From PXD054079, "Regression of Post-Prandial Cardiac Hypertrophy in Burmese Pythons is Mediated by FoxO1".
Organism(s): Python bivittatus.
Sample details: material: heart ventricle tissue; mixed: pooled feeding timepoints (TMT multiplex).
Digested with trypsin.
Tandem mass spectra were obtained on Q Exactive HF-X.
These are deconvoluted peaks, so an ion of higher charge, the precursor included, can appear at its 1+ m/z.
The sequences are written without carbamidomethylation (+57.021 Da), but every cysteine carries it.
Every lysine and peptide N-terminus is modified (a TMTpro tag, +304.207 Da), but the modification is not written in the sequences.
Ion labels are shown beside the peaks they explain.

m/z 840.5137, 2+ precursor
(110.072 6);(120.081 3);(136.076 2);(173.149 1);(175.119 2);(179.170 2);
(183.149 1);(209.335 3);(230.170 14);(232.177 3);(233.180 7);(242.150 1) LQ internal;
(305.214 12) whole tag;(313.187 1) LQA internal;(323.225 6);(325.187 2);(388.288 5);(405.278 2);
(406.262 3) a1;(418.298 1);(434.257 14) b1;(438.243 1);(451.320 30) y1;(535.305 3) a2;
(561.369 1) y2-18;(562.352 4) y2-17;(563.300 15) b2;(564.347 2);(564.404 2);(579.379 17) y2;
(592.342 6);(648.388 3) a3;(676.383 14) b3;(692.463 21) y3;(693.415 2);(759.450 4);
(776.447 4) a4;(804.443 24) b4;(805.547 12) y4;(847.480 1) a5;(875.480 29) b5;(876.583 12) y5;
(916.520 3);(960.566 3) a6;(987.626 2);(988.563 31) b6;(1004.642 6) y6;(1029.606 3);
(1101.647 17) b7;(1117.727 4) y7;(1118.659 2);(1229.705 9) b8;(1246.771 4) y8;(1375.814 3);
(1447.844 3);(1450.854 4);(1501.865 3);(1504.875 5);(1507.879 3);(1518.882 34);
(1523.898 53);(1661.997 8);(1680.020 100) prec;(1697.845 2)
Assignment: EELQALLQK, probability 99%
PTMs: only the fixed ones
Share of listed intensity explained: 66%
Backbone bonds with an ion: 8 of 8
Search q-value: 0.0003
From protein: Pre-B-cell leukemia transcription factor-interacting protein 1 (PBXIP1, A0A9F2RAF1)
Organism: Python bivittatus
Measured neutral mass: 1679.013 Da
Stretches of unproven order: none